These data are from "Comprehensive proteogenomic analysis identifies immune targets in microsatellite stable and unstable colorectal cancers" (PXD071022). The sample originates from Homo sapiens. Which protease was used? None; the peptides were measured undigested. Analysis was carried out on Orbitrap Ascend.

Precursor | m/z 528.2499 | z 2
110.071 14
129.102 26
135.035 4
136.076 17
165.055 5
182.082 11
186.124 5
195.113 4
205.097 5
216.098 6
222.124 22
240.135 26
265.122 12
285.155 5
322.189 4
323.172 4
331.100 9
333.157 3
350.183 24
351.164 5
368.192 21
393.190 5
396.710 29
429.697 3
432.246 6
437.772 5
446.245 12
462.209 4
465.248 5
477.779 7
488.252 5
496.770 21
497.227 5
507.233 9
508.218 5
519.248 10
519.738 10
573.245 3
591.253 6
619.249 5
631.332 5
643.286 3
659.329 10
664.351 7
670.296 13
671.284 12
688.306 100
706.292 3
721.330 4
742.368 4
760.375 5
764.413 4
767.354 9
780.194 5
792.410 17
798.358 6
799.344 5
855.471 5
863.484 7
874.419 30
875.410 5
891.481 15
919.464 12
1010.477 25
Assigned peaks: 182.082: y1 +Y, 591.253: y5, 688.306: y6 +P, 240.135: b2 +(-17.03)-QK, 368.192: b3 +Q, 465.248: b4 +P, 659.329: b6 +GH, 760.375: b7 +T, 874.419: b8 +N, 573.245: y5-H2O, 670.296: y6-H2O, 671.284: y6-NH3, 798.358: y7-H2O, 799.344: y7-NH3, 222.124: b2-H2O, 350.183: b3-H2O, 351.164: b3-NH3, 742.368: b7-H2O, 631.332: a6, 519.248: precursor-H2O++, 519.738: precursor-NH3++, 216.098: internal TN, 393.190: internal PGHT, 507.233: internal PGHTN, 110.071: Imm-H, 136.076: Imm-Y
Leading candidate: (-17.03)-QKQPGHTNY (very strong)
Elemental formula: C46H66N14O15
Theoretical neutral mass: 1054.4832 Da
Error: +1.9 ppm
Bonds covered: 6 of 8
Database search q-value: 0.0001
Protein match: Retinoic acid-induced protein 1 (RAI1, Q7Z5J4)
Organism: Homo sapiens
Observed mass: 1054.485 Da
Looks chimeric with: HQREIQVM(+15.99), 2+, precursor 528.77. Ions: 265.122: y2, 664.351: b5, 792.410: b6, 891.481: b7, 919.464: y7